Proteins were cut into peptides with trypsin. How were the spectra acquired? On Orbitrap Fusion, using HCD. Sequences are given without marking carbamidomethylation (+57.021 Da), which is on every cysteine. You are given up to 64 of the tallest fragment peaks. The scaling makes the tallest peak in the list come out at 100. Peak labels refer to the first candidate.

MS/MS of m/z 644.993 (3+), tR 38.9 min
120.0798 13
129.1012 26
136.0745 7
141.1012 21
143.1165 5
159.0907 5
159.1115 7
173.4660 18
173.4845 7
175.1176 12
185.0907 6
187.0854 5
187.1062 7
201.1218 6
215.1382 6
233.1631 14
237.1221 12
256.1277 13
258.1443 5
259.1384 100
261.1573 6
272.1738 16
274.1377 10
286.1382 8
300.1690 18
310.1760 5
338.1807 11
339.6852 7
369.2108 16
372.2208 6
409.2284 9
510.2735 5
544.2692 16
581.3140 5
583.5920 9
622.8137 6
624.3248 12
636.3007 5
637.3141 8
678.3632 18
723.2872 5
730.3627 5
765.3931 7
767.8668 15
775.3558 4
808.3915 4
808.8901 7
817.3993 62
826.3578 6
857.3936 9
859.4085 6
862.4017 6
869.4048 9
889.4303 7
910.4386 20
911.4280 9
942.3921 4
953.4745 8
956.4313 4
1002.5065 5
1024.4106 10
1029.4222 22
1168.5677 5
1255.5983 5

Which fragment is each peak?
175.1176 → y1 +R
409.2284 → y3 +PH
510.2735 → y4 +T
581.3140 → y5 +A
678.3632 → y6 +P
339.6852 → y6(2+)
765.3931 → y7 +S
767.8668 → y14(2+)
817.3993 → y15(2+) +V
910.4386 → y16(2+) +W
300.1690 → b2 +LW
1168.5677 → b10
1255.5983 → b11 +S
808.3915 → y15-18(2+)
808.8901 → y15-17(2+)
272.1738 → a2
256.1277 → SPA internal
159.0907 → W immonium

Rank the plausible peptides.
LWVTRPEGNDSPATPHR
Probability correct: 99%

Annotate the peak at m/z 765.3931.
At m/z 765.3931 the ion is y7, which denotes the last 7 residues (SPATPHR), charge 1+.